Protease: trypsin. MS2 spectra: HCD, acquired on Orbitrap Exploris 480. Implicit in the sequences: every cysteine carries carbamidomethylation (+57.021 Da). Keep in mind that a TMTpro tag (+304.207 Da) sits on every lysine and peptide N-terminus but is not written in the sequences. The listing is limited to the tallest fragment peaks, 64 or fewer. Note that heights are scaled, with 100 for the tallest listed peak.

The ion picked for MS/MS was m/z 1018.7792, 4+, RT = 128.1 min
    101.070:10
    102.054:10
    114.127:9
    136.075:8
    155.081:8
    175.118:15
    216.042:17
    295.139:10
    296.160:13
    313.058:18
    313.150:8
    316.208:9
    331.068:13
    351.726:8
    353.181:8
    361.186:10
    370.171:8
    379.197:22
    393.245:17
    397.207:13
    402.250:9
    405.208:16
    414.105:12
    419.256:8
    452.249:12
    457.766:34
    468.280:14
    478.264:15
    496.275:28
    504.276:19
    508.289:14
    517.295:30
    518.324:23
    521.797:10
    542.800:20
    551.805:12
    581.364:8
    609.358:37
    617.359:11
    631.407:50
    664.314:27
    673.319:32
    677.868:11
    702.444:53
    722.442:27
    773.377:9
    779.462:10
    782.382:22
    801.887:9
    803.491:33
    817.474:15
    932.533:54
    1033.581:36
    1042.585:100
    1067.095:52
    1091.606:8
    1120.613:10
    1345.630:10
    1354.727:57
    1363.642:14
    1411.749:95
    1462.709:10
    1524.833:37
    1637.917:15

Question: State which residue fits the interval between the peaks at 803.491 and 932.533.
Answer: Taking the difference yields 129.042, in agreement with glutamate (E), residue mass 129.043.

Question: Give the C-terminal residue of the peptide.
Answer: R (arginine).

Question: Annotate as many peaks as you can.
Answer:
175.118  y_1
405.208  y_3
504.276  y_4
617.359  y_5
817.474  y_7
1042.585  y_9
521.797  y_9²⁺
1354.727  y_12
677.868  y_12²⁺
1411.749  y_13
1524.833  y_14
1637.917  y_15
1067.095  y_20²⁺
419.256  b_1
518.324  b_2
631.407  b_3
702.444  b_4
803.491  b_5
932.533  b_6
1033.581  b_7
1120.613  b_8
1363.642  b_9
1462.709  b_10
1345.630  b_9-H2O
155.081  internal-GP
295.139  internal-PSQ-H2O
296.160  internal-PPT
313.058  internal-SY(ph)-H2O
313.150  internal-PSQ
331.068  internal-SY(ph)
370.171  internal-GPSQ
397.207  internal-PPTT
496.275  internal-PPTTV
609.358  internal-PPTTVI
101.070  imm Q
102.054  imm E
136.075  imm Y
216.042  imm Y(ph)

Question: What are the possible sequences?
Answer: NVIATETSY(ph)VTGSTMPPTTVILGPSQPQSLIVTER (confidence 98%)